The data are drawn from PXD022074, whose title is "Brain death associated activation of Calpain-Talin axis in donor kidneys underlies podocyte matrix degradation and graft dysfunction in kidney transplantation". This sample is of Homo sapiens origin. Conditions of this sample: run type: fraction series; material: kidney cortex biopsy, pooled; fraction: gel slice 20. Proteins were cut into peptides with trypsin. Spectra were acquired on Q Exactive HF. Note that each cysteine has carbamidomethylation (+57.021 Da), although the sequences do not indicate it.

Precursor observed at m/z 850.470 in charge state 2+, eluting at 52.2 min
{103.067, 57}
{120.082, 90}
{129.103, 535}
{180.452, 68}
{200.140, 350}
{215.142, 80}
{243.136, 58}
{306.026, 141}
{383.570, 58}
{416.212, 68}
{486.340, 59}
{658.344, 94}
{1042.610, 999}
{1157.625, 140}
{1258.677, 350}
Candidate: LEAKTDPSILGGMIVR
How sure: 90%
Close rivals: nothing close
Mods: none | Calculated mass: 1698.9338 Da | Intensity explained: 68% | Protein: ATP synthase peripheral stalk subunit OSCP, mitochondrial (ATP5PO, P48047) | Taxon: Homo sapiens
What each peak is: 1042.610 y10 | 1157.625 y11 +D | 1258.677 y12 +T | 243.136 b2 +LE | 658.344 b6 | 215.142 a2 | 200.140 internal-AK | 416.212 internal-AKTD